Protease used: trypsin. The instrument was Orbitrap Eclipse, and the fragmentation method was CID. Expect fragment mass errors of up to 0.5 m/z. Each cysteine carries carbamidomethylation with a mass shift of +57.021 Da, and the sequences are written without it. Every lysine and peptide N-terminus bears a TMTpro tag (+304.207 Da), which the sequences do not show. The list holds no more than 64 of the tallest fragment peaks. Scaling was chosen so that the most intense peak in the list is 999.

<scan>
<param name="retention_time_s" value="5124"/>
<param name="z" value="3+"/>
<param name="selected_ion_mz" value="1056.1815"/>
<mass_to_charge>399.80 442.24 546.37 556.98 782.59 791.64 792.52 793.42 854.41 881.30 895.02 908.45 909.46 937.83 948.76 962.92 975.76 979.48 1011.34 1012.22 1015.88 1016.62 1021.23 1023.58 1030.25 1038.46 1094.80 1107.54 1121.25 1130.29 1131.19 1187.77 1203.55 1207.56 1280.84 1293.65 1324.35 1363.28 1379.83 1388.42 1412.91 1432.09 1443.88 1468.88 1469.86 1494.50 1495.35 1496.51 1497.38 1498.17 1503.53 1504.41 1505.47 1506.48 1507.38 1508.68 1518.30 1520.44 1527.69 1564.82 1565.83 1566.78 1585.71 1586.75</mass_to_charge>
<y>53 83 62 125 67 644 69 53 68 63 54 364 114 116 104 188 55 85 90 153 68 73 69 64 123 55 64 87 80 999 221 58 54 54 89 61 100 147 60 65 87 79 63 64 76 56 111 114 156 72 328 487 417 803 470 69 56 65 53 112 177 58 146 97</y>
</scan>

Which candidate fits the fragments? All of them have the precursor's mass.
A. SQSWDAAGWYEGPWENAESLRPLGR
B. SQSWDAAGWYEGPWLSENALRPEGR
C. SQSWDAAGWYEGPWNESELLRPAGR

Best fit: A

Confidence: secure
Fragment annotation:
y4: 442.24
y7(2+): 399.80
y10(2+): 556.98
y14(2+): 791.64
y16(2+): 937.83
y20(2+): 1130.29
y21(2+): 1187.77
y22(2+): 1280.84
y23(2+): 1324.35
y24(2+): 1388.42
b5: 908.45
b6: 979.48
b8: 1107.54
b9: 1293.65
b11: 1585.71
b21(2+): 1363.28
b24(2+): 1496.51
y14-NH3: 1564.82
y14-H2O(2+): 782.59
b5 M+1: 909.46
b11 M+1: 1586.75